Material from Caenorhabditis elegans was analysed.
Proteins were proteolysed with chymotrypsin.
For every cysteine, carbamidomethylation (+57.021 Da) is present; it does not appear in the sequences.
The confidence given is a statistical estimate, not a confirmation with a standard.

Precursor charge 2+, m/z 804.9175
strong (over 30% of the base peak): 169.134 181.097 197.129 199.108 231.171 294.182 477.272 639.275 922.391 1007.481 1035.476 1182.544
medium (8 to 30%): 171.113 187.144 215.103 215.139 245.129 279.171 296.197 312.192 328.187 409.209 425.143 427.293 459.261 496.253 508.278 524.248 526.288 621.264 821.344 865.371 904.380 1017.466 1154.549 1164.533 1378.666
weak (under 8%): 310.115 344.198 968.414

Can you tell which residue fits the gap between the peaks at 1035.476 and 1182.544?
Gap 147.068: phenylalanine (F), residue mass 147.068.

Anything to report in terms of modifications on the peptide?
Negative.

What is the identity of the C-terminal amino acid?
Leucine or isoleucine [L/I].

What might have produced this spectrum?
TLDGHDPEGLFPVVL (almost certain)

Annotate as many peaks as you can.
* 171.113 = internal GL
* 187.144 = a2
* 197.129 = b2-H2O
* 215.139 = b2
* 231.171 = y2
* 245.129 = internal FP
* 296.197 = internal PVV
* 310.115 = internal DGH
* 344.198 = internal FPV
* 425.143 = internal DGHD
* 427.293 = y4
* 496.253 = a5
* 524.248 = b5
* 621.264 = b6-H2O
* 639.275 = b6
* 865.371 = b8
* 904.380 = b9-H2O
* 922.391 = b9
* 1007.481 = a10
* 1017.466 = b10-H2O
* 1035.476 = b10
* 1154.549 = a11
* 1164.533 = b11-H2O
* 1182.544 = b11
* 1378.666 = b13

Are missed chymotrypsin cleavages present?
2 missed, following L2 and L10.